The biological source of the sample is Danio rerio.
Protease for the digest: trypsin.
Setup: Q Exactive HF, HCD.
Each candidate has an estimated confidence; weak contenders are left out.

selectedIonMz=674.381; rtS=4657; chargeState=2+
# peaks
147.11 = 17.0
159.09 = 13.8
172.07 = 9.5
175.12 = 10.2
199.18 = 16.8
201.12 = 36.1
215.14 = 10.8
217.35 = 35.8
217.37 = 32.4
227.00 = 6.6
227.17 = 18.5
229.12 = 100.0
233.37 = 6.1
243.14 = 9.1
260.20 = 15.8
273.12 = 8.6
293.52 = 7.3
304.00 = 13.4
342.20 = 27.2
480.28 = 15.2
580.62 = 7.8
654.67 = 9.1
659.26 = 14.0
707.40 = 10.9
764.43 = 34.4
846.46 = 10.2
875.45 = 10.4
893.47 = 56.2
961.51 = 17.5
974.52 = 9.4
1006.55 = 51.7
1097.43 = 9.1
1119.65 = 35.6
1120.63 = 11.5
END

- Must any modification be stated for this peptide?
  The answer is no.

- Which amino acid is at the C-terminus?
  Lysine (K)

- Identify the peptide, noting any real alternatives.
  - VEILEGNIGYLK (99%)

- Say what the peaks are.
  y1+ (147.11), GN internal (172.07), IL-CO internal (199.18), a2+ (201.12), IL internal (227.17), b2+ (229.12), y2+ (260.20), b3+ (342.20), y4+ (480.28), y6+ (707.40), y7+ (764.43), y8-H2O+ (875.45), y8+ (893.47), y9+ (1006.55), y10+ (1119.65)

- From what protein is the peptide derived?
  Retinol-binding protein 3 isoform X1 (rbp3, A0AC58GUV7), residues 120 to 131.

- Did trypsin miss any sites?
  None.